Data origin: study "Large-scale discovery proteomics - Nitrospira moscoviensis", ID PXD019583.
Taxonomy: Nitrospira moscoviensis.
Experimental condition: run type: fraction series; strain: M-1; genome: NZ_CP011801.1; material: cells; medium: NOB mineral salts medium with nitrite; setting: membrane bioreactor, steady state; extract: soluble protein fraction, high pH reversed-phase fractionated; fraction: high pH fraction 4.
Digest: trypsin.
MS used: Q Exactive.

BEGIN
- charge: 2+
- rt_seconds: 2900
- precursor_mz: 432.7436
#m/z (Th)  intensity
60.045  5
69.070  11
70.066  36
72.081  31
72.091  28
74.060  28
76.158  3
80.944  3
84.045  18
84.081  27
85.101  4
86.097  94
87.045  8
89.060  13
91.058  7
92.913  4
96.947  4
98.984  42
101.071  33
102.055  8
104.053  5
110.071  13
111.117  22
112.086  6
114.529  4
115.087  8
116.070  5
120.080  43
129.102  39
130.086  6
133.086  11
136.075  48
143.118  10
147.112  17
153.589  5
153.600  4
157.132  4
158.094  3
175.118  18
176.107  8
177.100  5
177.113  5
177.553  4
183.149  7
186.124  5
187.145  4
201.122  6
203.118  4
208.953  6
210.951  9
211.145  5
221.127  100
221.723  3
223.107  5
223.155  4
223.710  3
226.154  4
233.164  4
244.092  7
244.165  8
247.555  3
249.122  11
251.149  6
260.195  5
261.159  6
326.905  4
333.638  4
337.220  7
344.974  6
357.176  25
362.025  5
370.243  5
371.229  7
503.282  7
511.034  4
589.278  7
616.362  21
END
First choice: TFLDQIK - 95%
Precursor mass error: -3.0 ppm
Backbone bonds with an ion: 4 of 6
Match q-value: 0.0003
Measured neutral mass: 863.473 Da
What each peak is: a2 = 221.127, immonium L/I = 86.097, immonium F = 120.080, y1-H2O = 129.102, immonium Q = 101.071, a1 = 74.060, immonium K-NH3 = 84.081, internal LDQ = 357.176, y5 = 616.362, immonium Q-NH3 = 84.045, y1 = 147.112, b2 = 249.122, y4 = 503.282, y3-NH3 = 371.229, y1-NH3 = 130.086, y2 = 260.195, y3-H2O = 370.243